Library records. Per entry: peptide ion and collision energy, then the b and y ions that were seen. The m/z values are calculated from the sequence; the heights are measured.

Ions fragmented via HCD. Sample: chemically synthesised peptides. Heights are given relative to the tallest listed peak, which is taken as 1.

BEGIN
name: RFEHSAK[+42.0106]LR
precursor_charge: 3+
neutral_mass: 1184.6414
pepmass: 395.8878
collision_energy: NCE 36
175.119 / 0.34 = y1
285.643 / 0.27 = b4(2+)
288.203 / 0.17 = y2
304.177 / 0.24 = b2
364.677 / 0.01 = b6(2+)
377.222 / 0.02 = y6(2+)
433.219 / 1.00 = b3
458.309 / 0.30 = y3
506.272 / 0.01 = b8(2+)
529.346 / 0.40 = y4
570.278 / 0.11 = b4
616.378 / 0.65 = y5
728.347 / 0.06 = b6
753.437 / 0.02 = y6
END

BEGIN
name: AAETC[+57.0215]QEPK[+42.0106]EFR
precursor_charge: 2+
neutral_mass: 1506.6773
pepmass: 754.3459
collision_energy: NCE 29
143.081 / 0.21 = b2
175.119 / 0.09 = y1
272.124 / 0.11 = b3
322.187 / 0.16 = y2
373.172 / 0.08 = b4
451.230 / 0.12 = y3
533.202 / 0.01 = b5
568.264 / 0.05 = y8(2+)
621.336 / 0.04 = y4
661.261 / 0.01 = b6
718.388 / 1.00 = y5
790.304 / 0.05 = b7
847.431 / 0.33 = y6
975.489 / 0.29 = y7
1135.520 / 0.26 = y8
1236.568 / 0.18 = y9
END

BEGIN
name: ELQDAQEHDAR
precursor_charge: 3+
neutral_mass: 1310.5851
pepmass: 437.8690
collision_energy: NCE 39
175.119 / 0.18 = y1
246.156 / 1.00 = y2
249.625 / 0.17 = y4(2+)
314.146 / 0.02 = y5(2+)
361.183 / 0.25 = y3
413.694 / 0.06 = y7(2+)
471.207 / 0.03 = y8(2+)
498.242 / 0.32 = y4
627.284 / 0.27 = y5
755.343 / 0.09 = y6
826.380 / 0.07 = y7
941.407 / 0.03 = y8
END

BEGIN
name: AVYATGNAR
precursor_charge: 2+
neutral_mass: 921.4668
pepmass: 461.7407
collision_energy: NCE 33
171.113 / 0.24 = b2
175.119 / 0.23 = y1
334.176 / 0.10 = b3
360.199 / 0.03 = y3
417.220 / 0.27 = y4
518.268 / 0.87 = y5
589.305 / 0.79 = y6
752.369 / 1.00 = y7
END

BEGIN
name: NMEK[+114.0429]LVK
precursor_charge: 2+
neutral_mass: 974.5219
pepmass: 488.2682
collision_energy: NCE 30
147.113 / 0.44 = y1
246.091 / 0.22 = b2
246.181 / 0.11 = y2
359.265 / 0.12 = y3
375.133 / 0.06 = b3
431.247 / 0.33 = y6(2+)
601.403 / 0.29 = y4
730.446 / 1.00 = y5
829.424 / 0.11 = b6
861.486 / 0.23 = y6
END

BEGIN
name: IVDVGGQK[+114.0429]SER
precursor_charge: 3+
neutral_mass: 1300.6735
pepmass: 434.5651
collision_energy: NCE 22
175.119 / 0.06 = y1
213.160 / 0.22 = b2
317.169 / 0.01 = y4(2+)
328.187 / 0.06 = b3
381.199 / 0.03 = y5(2+)
391.194 / 0.12 = y3
409.709 / 0.05 = y6(2+)
438.220 / 0.35 = y7(2+)
487.754 / 0.19 = y8(2+)
545.268 / 1.00 = y9(2+)
594.802 / 0.51 = y10(2+)
633.331 / 0.09 = y4
761.390 / 0.03 = y5
818.411 / 0.05 = y6
875.433 / 0.20 = y7
END

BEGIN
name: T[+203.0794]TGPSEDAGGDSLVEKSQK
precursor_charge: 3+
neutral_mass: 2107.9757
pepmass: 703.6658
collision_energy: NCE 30
147.113 / 0.02 = y1
362.203 / 0.18 = y3
459.766 / 0.02 = y8(2+)
490.298 / 0.12 = y4
609.820 / 0.03 = y12(2+)
619.341 / 0.16 = y5
667.333 / 0.06 = y13(2+)
718.409 / 0.11 = y6
731.855 / 0.03 = y14(2+)
775.371 / 0.08 = y15(2+)
823.897 / 0.32 = y16(2+)
831.493 / 0.02 = y7
852.408 / 1.00 = y17(2+)
902.932 / 0.11 = y18(2+)
918.525 / 0.16 = y8
1033.552 / 0.02 = y9
1090.574 / 0.06 = y10
1147.595 / 0.18 = y11
1218.632 / 0.14 = y12
1333.659 / 0.10 = y13
1462.702 / 0.02 = y14
END

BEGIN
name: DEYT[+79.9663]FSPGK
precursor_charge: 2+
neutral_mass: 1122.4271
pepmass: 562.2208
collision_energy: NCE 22
147.113 / 0.06 = y1
204.134 / 0.06 = y2
245.077 / 0.92 = b2
301.187 / 0.60 = y3
388.219 / 0.57 = y4
408.140 / 0.13 = b3
440.186 / 0.47 = y7(2+)
504.707 / 0.07 = y8(2+)
535.287 / 0.20 = y5
716.302 / 0.35 = y6
823.255 / 0.11 = b6
879.365 / 1.00 = y7
END

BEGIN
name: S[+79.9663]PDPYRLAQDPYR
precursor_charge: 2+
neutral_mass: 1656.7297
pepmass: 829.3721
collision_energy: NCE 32
175.119 / 0.08 = y1
435.235 / 0.97 = y3
639.833 / 1.00 = y10(2+)
678.321 / 0.01 = y5
697.347 / 0.06 = y11(2+)
745.873 / 0.47 = y12(2+)
749.358 / 0.03 = y6
862.442 / 0.04 = y7
1223.509 / 0.04 = b10
END

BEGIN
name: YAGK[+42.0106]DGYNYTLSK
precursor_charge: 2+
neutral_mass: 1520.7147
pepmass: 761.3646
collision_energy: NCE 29
147.113 / 0.07 = y1
234.145 / 0.31 = y2
235.108 / 0.33 = b2
292.129 / 0.06 = b3
347.229 / 0.15 = y3
448.277 / 0.23 = y4
462.235 / 0.12 = b4
577.262 / 0.10 = b5
611.340 / 0.13 = y5
615.804 / 0.10 = y10(2+)
634.283 / 0.02 = b6
644.314 / 0.12 = y11(2+)
679.833 / 0.10 = y12(2+)
725.383 / 0.20 = y6
797.346 / 0.01 = b7
888.446 / 0.11 = y7
911.389 / 0.03 = b8
945.468 / 0.50 = y8
1060.495 / 1.00 = y9
1074.453 / 0.03 = b9
1230.600 / 0.10 = y10
1287.622 / 0.47 = y11
1358.659 / 0.10 = y12
END

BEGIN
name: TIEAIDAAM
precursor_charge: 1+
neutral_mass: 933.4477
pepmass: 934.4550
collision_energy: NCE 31
150.058 / 0.02 = y1
215.139 / 0.57 = b2
221.095 / 0.03 = y2
292.133 / 0.05 = y3
344.182 / 0.65 = b3
415.219 / 1.00 = b4
520.244 / 0.03 = y5
528.303 / 0.09 = b5
643.330 / 0.08 = b6
714.367 / 0.05 = b7
END

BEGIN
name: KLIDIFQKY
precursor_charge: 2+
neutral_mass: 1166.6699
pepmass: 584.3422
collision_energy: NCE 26
182.081 / 0.26 = y1
242.186 / 0.32 = b2
293.155 / 0.05 = y4(2+)
310.176 / 0.79 = y2
355.270 / 0.39 = b3
365.729 / 0.03 = b6(2+)
438.235 / 0.18 = y3
470.297 / 0.42 = b4
493.805 / 0.16 = b8(2+)
583.381 / 0.66 = b5
585.303 / 0.39 = y4
698.387 / 0.32 = y5
730.450 / 0.47 = b6
813.414 / 0.42 = y6
858.508 / 1.00 = b7
926.498 / 0.82 = y7
986.603 / 0.16 = b8
1039.582 / 0.55 = y8
END

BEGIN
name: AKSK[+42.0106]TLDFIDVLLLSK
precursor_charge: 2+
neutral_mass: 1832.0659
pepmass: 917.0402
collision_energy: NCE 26
147.113 / 0.11 = y1
200.139 / 0.55 = b2
234.145 / 0.55 = y2
347.229 / 0.70 = y3
457.277 / 0.40 = b4
460.313 / 0.51 = y4
558.325 / 0.24 = b5
573.397 / 0.30 = y5
581.311 / 0.10 = b10(2+)
630.845 / 0.49 = b11(2+)
671.409 / 0.29 = b6
672.465 / 0.38 = y6
687.387 / 0.50 = b12(2+)
743.929 / 0.27 = b13(2+)
786.436 / 0.56 = b7
787.492 / 0.31 = y7
800.471 / 0.13 = b14(2+)
843.987 / 0.08 = b15(2+)
881.522 / 0.33 = y15(2+)
900.576 / 0.30 = y8
933.504 / 0.13 = b8
1046.588 / 0.12 = b9
1047.645 / 0.72 = y9
1161.615 / 0.43 = b10
1162.672 / 0.95 = y10
1260.683 / 0.30 = b11
1275.756 / 0.78 = y11
1373.767 / 0.38 = b12
1376.804 / 1.00 = y12
1486.852 / 0.48 = b13
1546.909 / 0.23 = y13
1599.936 / 0.35 = b14
1633.941 / 0.65 = y14
END

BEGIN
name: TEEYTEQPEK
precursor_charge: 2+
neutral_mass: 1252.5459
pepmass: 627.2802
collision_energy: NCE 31
147.113 / 0.10 = y1
231.098 / 0.91 = b2
276.155 / 0.05 = y2
360.140 / 0.32 = b3
366.182 / 0.02 = y6(2+)
373.208 / 1.00 = y3
447.714 / 0.02 = y7(2+)
501.267 / 0.12 = y4
523.203 / 0.07 = b4
624.251 / 0.02 = b5
630.309 / 0.17 = y5
731.357 / 0.45 = y6
753.294 / 0.01 = b6
881.352 / 0.01 = b7
894.420 / 0.46 = y7
1023.463 / 0.69 = y8
1152.505 / 0.03 = y9
END